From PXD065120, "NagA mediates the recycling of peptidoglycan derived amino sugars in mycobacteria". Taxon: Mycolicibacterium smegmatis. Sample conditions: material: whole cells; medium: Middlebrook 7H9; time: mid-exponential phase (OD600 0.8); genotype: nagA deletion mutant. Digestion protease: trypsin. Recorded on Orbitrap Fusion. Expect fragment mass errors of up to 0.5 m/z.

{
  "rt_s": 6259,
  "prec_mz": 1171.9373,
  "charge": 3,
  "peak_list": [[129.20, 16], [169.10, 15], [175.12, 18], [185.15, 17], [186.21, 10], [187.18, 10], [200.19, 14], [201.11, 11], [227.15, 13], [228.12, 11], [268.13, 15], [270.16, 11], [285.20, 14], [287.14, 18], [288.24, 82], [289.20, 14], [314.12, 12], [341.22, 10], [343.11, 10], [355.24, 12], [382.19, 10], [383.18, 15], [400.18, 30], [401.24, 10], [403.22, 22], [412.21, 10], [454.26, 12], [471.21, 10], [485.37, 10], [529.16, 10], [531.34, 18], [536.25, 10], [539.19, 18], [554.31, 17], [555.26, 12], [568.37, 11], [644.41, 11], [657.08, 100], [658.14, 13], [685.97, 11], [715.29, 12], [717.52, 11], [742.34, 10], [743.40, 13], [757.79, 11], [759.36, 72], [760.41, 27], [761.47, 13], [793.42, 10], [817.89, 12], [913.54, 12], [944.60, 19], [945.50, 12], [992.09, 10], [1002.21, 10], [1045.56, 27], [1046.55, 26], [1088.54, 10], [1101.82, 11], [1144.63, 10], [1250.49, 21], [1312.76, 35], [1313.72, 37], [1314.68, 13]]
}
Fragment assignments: y_1 +R 175.12, y_2 +L 288.24, y_3 +D 403.22, y_7 759.36, y_9 +GK 944.60, y_10 +T 1045.56, y_11 +V 1144.63, y_13 +PA 1312.76, y_13++ 657.08, y_24++ 1250.49, b_3 +IGN 285.20, b_4 +D 400.18, b_21++ 1101.82, y_7-NH3 742.34, b_3-NH3 268.13, b_4-H2O 382.19, b_4-NH3 383.18, y_25++ or b_26++ 1313.72, b_4 iso1 401.24, y_7 iso1 760.41, y_9 iso1 945.50
Putative IDs:
#1 IGNDLGVAFQLRDDVLGVFGDPAVTGKPSGDDLR (0.90)
Modifications: none | Elemental formula: C154H245N43O51 | Calculated monoisotopic mass: 3512.7900 Da | Precursor mass error: +0.0 ppm | Matched intensity: 52% | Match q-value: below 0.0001 | Precursor neutral mass: 3512.790 Da